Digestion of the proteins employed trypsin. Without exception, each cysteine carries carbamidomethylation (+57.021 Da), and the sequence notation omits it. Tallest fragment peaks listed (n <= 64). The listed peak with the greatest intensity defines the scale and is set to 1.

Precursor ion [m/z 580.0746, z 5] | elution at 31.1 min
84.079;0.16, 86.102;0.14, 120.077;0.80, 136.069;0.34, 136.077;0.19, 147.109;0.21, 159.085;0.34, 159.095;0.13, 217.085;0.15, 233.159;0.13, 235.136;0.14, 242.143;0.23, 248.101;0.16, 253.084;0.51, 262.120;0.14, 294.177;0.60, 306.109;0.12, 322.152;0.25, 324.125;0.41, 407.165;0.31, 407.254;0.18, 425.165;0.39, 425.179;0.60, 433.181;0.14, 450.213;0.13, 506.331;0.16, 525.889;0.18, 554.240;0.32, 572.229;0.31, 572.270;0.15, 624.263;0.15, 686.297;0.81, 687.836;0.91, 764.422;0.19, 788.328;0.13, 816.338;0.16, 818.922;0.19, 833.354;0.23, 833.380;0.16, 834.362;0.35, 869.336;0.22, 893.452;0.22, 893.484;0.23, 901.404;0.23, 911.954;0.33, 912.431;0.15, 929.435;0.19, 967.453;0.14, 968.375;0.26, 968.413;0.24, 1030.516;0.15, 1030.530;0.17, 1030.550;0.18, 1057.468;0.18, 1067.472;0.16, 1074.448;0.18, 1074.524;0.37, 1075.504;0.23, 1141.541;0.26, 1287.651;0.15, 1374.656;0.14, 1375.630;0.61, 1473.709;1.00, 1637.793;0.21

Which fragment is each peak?
y2 +FK at 294.177 | y4 +VL at 506.331 | y6 +EE at 764.422 | y7 +E at 893.452 | y8 +H at 1030.516 | y11 +SEQ at 1374.656 | y11²⁺ at 687.836 | y12 +V at 1473.709 | b3 +DHA at 324.125 | b4 +T at 425.179 | b6 +FN at 686.297 | b7 +F at 833.354 | b22²⁺ at 1375.630 | y9-NH3 at 1141.541 | y15-NH3²⁺ at 967.453 | b4-H2O at 407.165 | b5-H2O at 554.240 | b7-NH3 at 816.338 | b9-NH3 at 1057.468 | immonium Y at 136.077 | immonium W at 159.095

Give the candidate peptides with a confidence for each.
DHATFNFLQWYVSEQHEEEVLFK [very strong, 99%]

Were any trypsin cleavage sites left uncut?
None were missed.

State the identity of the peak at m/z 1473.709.
m/z 1473.709 corresponds to y12, i.e. the last 12 residues (VSEQHEEEVLFK), charge 1+.

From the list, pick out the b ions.
b3, b4, b6, b7 and b22.

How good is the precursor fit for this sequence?
Calculated m/z 580.0774 implies an error of -4.8 ppm.